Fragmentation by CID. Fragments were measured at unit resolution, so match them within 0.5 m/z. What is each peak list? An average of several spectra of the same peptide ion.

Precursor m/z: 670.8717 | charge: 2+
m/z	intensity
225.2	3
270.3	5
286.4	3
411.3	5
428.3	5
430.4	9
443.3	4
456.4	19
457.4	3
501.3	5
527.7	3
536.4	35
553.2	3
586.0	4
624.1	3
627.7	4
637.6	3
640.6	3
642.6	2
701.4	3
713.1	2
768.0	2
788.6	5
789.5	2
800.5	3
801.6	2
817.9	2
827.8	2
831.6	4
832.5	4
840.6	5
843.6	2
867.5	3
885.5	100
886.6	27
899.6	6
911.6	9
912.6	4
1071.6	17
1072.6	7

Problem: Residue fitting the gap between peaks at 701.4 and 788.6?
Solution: A gap of 87.2 fits serine (S), residue mass 87.0.

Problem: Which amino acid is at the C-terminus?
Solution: That is lysine (K).

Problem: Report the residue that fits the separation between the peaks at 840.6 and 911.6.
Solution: Peak-to-peak difference 71.0; matches alanine (A), residue mass 71.0.

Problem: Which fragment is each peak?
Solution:
430.4: y3 +PWK
501.3: y4 +A
701.4: y6 +SI
788.6: y7 +S
885.5: y8 +P
1071.6: y9 +W
536.4: y9++
586.0: y10++ +V
642.6: y11++ +L
270.3: b3 +GLV
456.4: b4 +W
640.6: b6 +PS
840.6: b8 +SI
911.6: b9 +A
867.5: y8-H2O
428.3: a4
457.4: b4 iso1
789.5: y7 iso1
886.6: y8 iso1
912.6: b9 iso1
1072.6: y9 iso1

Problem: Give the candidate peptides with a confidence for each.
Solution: GLVWPSSIAPWK
Probability correct: 0.99